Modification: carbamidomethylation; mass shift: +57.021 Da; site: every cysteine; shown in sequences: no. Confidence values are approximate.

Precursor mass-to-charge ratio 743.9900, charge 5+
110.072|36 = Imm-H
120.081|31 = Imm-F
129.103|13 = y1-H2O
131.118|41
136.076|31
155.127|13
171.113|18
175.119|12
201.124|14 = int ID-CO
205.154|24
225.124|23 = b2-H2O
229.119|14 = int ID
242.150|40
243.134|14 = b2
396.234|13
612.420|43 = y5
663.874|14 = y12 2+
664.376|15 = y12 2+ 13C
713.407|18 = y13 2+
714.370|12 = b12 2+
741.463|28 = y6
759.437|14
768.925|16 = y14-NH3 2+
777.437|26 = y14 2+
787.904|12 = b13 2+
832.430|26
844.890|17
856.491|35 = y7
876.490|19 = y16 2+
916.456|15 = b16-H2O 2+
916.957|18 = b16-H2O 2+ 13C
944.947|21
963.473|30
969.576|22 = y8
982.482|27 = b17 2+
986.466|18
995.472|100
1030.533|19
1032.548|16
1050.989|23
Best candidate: IEIHEQEAILHNFSSTNPTQVNGSVIDEPVRLK via the M+1 peak (confidence 90%)
Cleavages seen: 11 of 32 | Protein: Proliferation marker protein Ki-67 (MKI67, P46013) | Position in protein: 51-83 | Organism: Homo sapiens | Observed mass: 3714.914 Da (M+1 peak) | Order not shown by the fragments: I1-E2, I3-N12, S14-N17, P18-T19, N22-V25, P29-K33

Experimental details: Sample source (organism): Homo sapiens. Conditions of this sample: strain: HEK293; material: cells; method: SILAC labelling; fraction: 07. Protease: trypsin. Fragmentation by HCD.